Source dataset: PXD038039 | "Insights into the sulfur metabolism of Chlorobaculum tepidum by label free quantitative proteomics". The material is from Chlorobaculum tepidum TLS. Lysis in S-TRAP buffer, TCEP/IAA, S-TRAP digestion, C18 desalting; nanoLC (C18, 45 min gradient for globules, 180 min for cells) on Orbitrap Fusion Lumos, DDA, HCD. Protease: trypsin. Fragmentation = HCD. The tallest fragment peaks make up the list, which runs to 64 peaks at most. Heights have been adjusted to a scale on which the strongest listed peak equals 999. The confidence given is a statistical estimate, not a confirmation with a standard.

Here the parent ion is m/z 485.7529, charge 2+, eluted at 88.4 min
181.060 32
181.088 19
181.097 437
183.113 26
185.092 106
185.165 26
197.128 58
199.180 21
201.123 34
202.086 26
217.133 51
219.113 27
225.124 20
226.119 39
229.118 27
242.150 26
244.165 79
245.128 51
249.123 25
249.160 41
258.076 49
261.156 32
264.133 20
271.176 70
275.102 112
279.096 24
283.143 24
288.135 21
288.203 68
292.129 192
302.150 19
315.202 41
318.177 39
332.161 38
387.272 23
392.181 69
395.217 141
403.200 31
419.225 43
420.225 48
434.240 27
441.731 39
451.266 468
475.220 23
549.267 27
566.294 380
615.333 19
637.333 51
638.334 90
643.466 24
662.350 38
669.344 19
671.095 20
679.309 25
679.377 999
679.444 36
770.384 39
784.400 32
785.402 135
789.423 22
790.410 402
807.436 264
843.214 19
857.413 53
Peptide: YQLDYIR
Estimated confidence: 99%
Modified residues: none | Formula: C45H67N11O13 | Calculated mass: 969.4920 Da | Share of listed intensity explained: 62% | Backbone bonds with an ion: 5 of 6 | Source protein: CBS domain protein (CT1038, Q8KDK9) | Residues: 646-652
Fragment ions: int(LD-CO) 201.123; int(LD) 229.118; int(QL) 242.150; a(2) 264.133; y(2)-NH3 271.176; b(2)-NH3 275.102; int(DY) 279.096; y(2) 288.203; b(2) 292.129; int(LDY) 392.181; y(6)-H2O²⁺ 395.217; y(3)-NH3 434.240; y(3) 451.266; y(4)-NH3 549.267; y(4) 566.294; y(5)-NH3 662.350; y(5) 679.377; y(6)-H2O 789.423; y(6)-NH3 790.410; y(6) 807.436